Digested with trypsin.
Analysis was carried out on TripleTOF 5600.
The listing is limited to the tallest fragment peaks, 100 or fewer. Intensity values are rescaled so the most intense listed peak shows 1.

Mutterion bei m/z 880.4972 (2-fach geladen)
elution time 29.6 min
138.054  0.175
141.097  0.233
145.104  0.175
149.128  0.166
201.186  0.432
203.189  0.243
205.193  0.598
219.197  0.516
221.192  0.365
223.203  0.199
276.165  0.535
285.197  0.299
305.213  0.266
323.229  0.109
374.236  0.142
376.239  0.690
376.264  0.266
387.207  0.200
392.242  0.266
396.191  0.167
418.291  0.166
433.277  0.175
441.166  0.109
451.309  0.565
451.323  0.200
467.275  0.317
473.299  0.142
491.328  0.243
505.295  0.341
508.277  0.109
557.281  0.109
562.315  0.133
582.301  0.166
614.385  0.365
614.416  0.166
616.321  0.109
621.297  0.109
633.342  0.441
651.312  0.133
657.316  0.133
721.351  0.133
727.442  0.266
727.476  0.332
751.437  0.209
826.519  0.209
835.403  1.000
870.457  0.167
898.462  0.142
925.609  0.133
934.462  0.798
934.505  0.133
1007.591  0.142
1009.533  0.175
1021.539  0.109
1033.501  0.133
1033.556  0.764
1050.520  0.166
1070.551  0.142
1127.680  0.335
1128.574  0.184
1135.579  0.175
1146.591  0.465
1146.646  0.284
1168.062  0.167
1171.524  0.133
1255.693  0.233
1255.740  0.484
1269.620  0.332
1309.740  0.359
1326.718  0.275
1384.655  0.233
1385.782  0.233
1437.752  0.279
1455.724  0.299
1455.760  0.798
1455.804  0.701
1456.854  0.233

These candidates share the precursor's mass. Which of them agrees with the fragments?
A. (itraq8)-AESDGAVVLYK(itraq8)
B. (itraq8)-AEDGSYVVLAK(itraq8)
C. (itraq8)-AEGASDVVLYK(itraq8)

Final answer: C, (itraq8)-AEGASDVVLYK(itraq8).

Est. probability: 99%
Labelled peaks:
451.323,y(1)
614.385,y(2)
727.476,y(3)
826.519,y(4)
925.609,y(5)
1127.680,y(7)
1255.740,y(9)
505.295,b(2)
562.315,b(3)
633.342,b(4)
835.403,b(6)
934.462,b(7)
1033.556,b(8)
1146.646,b(9)
305.213,tag ion